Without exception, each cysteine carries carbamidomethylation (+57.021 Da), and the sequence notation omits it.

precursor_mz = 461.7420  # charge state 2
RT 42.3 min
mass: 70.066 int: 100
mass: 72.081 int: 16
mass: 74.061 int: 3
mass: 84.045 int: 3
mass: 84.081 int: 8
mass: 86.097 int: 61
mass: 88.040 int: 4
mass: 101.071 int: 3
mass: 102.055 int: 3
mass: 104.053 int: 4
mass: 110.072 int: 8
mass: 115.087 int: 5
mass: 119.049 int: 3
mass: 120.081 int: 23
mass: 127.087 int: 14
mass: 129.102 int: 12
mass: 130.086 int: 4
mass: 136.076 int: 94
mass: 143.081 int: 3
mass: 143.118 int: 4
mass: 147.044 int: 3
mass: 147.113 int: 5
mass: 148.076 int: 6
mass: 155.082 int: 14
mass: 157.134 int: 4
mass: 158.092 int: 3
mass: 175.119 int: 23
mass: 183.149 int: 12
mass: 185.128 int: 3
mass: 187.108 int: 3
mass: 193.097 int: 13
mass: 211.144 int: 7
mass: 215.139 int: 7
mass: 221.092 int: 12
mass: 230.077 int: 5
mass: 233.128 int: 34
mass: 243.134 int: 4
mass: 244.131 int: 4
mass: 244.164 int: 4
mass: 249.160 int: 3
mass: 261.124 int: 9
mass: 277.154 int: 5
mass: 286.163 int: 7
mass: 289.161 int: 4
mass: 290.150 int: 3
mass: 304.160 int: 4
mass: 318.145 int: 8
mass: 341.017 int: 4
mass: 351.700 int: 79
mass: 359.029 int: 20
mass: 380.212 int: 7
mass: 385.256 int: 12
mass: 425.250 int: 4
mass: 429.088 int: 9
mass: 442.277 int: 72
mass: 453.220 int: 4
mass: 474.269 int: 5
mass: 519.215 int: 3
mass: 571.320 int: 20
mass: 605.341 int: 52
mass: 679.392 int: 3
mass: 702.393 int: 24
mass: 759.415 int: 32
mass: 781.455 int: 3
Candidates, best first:
  YGPYGPIR	99%
Elemental formula: C44H63N11O11
Calculated mass: 921.4709 Da
Precursor mass error: -1.5 ppm
Explained intensity: 74%
Backbone bonds with an ion: 6 of 7
Stretches of unproven order: P6-I7
Identified fragments: 175.119 (y1), 385.256 (y3), 442.277 (y4), 605.341 (y5), 702.393 (y6), 351.700 (y6(2+)), 759.415 (y7), 380.212 (y7(2+)), 221.092 (b2), 318.145 (b3), 158.092 (y1-NH3), 425.250 (y4-NH3), 193.097 (a2), 290.150 (a3), 127.087 (int(GP-CO)), 155.082 (int(GP)), 183.149 (int(PI-CO)), 211.144 (int(PI)), 233.128 (int(PY-CO)), 261.124 (int(PY)), 70.066 (imm. P), 86.097 (imm. L/I), 136.076 (imm. Y)

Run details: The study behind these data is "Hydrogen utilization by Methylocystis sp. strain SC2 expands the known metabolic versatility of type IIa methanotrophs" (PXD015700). The sample was sourced from Methylocystis hydrogenophila. Experimental condition: strain: SC2; material: cells. Proteolysis: trypsin. Instrument for these spectra: Q Exactive.